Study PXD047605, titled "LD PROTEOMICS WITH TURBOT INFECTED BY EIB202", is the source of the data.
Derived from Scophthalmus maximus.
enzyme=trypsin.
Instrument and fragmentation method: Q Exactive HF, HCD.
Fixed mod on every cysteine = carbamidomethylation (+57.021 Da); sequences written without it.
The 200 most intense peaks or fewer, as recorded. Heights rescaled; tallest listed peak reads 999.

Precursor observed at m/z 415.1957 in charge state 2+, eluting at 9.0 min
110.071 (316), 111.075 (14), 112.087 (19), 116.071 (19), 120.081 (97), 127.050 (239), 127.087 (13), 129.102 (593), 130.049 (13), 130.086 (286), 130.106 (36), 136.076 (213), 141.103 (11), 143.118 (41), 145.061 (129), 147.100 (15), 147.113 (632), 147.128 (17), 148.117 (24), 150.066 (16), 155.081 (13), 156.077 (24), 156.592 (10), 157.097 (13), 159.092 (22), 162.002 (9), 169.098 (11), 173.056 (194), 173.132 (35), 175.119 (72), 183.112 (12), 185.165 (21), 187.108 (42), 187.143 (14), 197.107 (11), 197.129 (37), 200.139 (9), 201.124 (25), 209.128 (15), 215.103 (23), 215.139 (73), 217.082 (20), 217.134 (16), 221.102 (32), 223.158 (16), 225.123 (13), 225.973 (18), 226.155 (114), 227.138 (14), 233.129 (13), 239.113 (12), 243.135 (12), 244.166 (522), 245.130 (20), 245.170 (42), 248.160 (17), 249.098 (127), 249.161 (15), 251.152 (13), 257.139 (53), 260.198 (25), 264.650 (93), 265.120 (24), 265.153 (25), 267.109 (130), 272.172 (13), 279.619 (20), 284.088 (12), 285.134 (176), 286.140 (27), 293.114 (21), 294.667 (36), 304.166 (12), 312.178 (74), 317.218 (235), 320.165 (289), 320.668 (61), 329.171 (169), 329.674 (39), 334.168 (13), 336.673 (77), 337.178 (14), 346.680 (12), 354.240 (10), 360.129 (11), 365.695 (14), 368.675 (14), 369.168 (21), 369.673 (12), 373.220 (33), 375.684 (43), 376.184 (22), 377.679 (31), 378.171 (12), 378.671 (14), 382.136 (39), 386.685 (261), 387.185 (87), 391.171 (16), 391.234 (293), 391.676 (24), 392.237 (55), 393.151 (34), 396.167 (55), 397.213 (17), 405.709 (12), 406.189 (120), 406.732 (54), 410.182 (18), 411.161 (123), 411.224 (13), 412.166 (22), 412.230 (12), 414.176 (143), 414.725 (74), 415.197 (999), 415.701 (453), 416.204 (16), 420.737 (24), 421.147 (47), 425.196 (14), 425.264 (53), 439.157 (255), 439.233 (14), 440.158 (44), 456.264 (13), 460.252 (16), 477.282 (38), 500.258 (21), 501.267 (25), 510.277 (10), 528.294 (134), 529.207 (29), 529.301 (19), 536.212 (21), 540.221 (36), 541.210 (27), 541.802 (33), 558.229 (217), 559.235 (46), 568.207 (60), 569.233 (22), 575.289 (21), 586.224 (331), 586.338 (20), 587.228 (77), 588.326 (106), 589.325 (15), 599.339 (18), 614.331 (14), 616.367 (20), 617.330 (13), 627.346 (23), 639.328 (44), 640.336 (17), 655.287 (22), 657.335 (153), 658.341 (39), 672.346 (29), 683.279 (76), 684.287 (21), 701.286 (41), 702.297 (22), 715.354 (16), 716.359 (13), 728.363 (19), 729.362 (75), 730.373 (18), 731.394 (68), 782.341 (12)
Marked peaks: {"110.071": "immonium H", "111.075": "immonium H iso1", "120.081": "immonium F", "129.102": "y1-H2O+", "130.086": "y1-NH3+", "130.106": "y1-H2O+ iso1", "145.061": "a2+", "147.113": "y1+", "148.117": "y1+ iso1", "173.056": "b2+", "217.134": "FP-CO internal", "226.155": "y2-H2O+", "227.138": "y2-NH3+", "239.113": "EH-CO internal", "244.166": "y2+", "245.130": "FP internal", "245.170": "y2+ iso1", "249.098": "EH-H2O internal", "257.139": "HF-CO internal", "264.650": "y4++", "265.153": "y4++ iso1", "267.109": "EH internal", "284.088": "b3-H2O+", "285.134": "HF internal", "286.140": "HF internal iso1", "320.165": "y5-H2O++", "320.668": "y5-H2O++ iso1", "329.171": "y5++", "329.674": "y5++ iso1", "373.220": "y3-H2O+", "377.679": "y6-H2O++", "378.171": "y6-NH3++", "382.136": "DEH internal", "386.685": "y6++", "387.185": "y6++ iso1", "391.234": "y3+", "392.237": "y3+ iso1", "396.167": "EHF-H2O internal", "406.189": "prec-H2O++", "411.161": "a4+", "412.166": "a4+ iso1", "414.176": "EHF internal", "415.197": "prec++", "415.701": "prec++ iso1", "416.204": "prec++ iso2", "421.147": "b4-H2O+", "439.157": "b4+", "440.158": "b4+ iso1", "528.294": "y4+", "529.207": "DEHF internal", "529.301": "y4+ iso1", "558.229": "a5+", "559.235": "a5+ iso1", "586.224": "b5+", "587.228": "b5+ iso1", "639.328": "y5-H2O+", "640.336": "y5-H2O+ iso1", "655.287": "a6+", "657.335": "y5+", "658.341": "y5+ iso1", "683.279": "b6+", "684.287": "b6+ iso1"}
First choice: GDEHFPK - very strong, 99%
Modifications: none | Formula: C37H52N10O12 | Precursor mass error: +0.3 ppm | Share of listed intensity explained: 72% | Measured neutral mass: 828.377 Da